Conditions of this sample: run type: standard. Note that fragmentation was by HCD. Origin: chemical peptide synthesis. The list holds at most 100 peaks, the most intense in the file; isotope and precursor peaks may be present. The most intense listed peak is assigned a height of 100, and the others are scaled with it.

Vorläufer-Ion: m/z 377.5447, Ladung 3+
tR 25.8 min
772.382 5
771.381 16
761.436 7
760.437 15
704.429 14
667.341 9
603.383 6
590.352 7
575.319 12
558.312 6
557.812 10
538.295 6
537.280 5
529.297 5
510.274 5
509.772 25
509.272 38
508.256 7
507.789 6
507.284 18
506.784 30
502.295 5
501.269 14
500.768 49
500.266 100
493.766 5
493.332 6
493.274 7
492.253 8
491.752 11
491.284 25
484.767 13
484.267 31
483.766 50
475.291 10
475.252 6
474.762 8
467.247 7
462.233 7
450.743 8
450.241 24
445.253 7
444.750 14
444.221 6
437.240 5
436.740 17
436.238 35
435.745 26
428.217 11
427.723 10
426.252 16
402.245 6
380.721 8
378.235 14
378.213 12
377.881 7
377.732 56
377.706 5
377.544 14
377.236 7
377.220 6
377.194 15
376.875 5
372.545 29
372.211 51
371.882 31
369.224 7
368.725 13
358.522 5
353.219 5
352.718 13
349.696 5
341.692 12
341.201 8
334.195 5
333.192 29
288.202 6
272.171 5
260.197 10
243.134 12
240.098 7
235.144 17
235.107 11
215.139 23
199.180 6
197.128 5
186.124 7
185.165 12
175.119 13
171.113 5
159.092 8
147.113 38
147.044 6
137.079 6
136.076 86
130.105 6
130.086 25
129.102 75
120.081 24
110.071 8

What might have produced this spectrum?
IEQGKLEWK (99%)

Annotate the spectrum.
y(8)-H2O^2+ 500.266; y(1)-H2O 129.102; y(6)-NH3^2+ 372.211; y(8)-H2O^2+ isotope 500.768; y(1) 147.113; y(8)^2+ 509.272; y(7)-NH3^2+ 436.238; y(2) 333.192; y(7)-H2O^2+ 435.745; y(8)^2+ isotope 509.772; y(1)-NH3 130.086; a(2) 215.139; y(7)-NH3^2+ isotope 436.740; y(6) 760.437; y(7)^2+ 444.750; y(8)-H2O^2+ 2nd isotope 501.269; parent^3+ 377.544; b(2) 243.134; y(4) 575.319; b(4) 428.217; y(6)^2+ 380.721; imm(W) 159.092; y(6) isotope 761.436; parent^3+ isotope 377.881; y(7)^2+ isotope 445.253; y(3) 462.233; y(3)-H2O 444.221; y(1)-H2O isotope 130.105; b(5)-H2O 538.295; y(8)^2+ 2nd isotope 510.274; y(2) isotope 334.195; y(7)-NH3^2+ 2nd isotope 437.240